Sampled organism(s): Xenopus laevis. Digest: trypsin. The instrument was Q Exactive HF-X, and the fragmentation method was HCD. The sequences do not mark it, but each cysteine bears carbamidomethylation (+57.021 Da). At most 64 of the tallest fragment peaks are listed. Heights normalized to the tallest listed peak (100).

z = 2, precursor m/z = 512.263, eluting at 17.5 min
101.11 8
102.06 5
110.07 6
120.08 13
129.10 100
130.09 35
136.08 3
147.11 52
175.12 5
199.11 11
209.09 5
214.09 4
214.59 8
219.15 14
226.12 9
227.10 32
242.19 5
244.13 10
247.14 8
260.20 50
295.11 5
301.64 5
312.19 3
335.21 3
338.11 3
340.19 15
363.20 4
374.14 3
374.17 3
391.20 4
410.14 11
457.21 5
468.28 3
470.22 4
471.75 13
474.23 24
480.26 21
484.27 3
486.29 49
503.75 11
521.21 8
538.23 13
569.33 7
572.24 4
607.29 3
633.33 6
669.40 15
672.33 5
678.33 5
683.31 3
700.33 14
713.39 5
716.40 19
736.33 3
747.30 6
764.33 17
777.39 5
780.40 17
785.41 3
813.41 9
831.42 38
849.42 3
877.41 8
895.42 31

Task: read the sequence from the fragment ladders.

The precursor at m/z 512.263 with charge 2+ has a neutral mass of 1022.511 Da.

y ions, from the C-terminus, starting at water plus a proton (19.018):
y1 147.11: +128.09 = K
y2 260.20: +113.09 = L/I
y4 486.29: +226.09 = perhaps E + P (order unknown)
y5 633.33: +147.04 = M(+15.99)
y6 780.40: +147.07 = F
y7 895.42: +115.02 = D
Spacing between the final y ion and MH+: 128.10 = K

Reading the b ions from the N-terminus, with a proton (1.007) as the start:
b2 244.13: +243.12 = perhaps D + K, or R + S (order unknown)
b3 391.20: +147.07 = F
b4 538.23: +147.03 = M(+15.99)
b6 764.33: +226.10 = perhaps E + P (order unknown)
b7 877.41: +113.08 = L/I
Step from the last b ion to MH+ less water: 128.10 = K

Reading, N- to C-terminus: KDFM(ox)<226.10>LK (unresolved stretches are given as masses). I and L are not distinguished.

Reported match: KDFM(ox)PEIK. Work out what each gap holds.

PE weighs 226.095, for the gap of 226.10.
The peptide's calculated mass is 1022.511 Da.

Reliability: very high
Assignments:
- 101.11: a1
- 102.06: E immonium
- 120.08: F immonium
- 129.10: y1-H2O
- 130.09: y1-NH3
- 147.11: y1
- 226.12: b2-H2O
- 227.10: b2-NH3
- 242.19: y2-H2O
- 244.13: b2
- 260.20: y2
- 295.11: internal FM(ox)
- 340.19: internal PEI
- 363.20: a3
- 374.14: internal M(ox)PE
- 374.17: b3-NH3
- 391.20: b3
- 410.14: internal DFM(ox)
- 468.28: y4-H2O
- 474.23: b4-CH4SO
- 480.26: precursor-CH4SO 2+
- 486.29: y4
- 503.75: precursor-NH3 2+
- 521.21: b4-NH3
- 538.23: b4
- 569.33: y5-CH4SO
- 633.33: y5
- 700.33: b6-CH4SO
- 716.40: y6-CH4SO
- 736.33: a6
- 747.30: b6-NH3
- 764.33: b6
- 780.40: y6
- 813.41: b7-CH4SO
- 831.42: y7-CH4SO
- 849.42: a7
- 877.41: b7
- 895.42: y7